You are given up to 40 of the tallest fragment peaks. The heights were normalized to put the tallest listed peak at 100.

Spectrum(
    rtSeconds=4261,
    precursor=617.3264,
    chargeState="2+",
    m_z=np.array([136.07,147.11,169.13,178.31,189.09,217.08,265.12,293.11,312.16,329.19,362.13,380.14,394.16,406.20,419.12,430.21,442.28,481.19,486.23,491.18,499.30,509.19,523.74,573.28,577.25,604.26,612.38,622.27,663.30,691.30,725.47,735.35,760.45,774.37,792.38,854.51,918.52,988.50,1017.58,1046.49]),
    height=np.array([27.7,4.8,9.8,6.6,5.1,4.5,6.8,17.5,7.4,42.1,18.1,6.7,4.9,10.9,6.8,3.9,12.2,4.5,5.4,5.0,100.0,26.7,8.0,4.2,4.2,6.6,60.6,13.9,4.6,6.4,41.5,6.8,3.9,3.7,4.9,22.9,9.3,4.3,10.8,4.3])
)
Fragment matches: y(3) at 329.19; y(4) at 442.28; y(5) at 499.30; y(6) at 612.38; y(7) at 725.47; y(8) at 854.51; y(9) at 1017.58; b(2) at 217.08; b(3) at 380.14; b(4) at 509.19; b(5) at 622.27; b(7) at 792.38; y(3)-NH3 at 312.16; b(3)-H2O at 362.13; b(4)-H2O at 491.18; b(5)-H2O at 604.26; b(7)-H2O at 774.37; a(2) at 189.09; a(4) at 481.19; internal-TY at 265.12; internal-YE at 293.11; internal-TYE at 394.16; internal-YEL at 406.20; imm Y at 136.07
Potential peptides:
1) DTYELLGLPGR [99%]
Molecular formula: C55H88N14O18
Theoretical neutral mass: 1232.6401 Da
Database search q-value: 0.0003
Order not fixed by the main ion series: D1-T2, P9-R11

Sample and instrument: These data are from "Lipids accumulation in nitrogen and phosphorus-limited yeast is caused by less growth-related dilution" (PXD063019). Species listed for the study: Yarrowia lipolytica and Rhodotorula toruloides. enzyme=trypsin. The fragments were produced by HCD.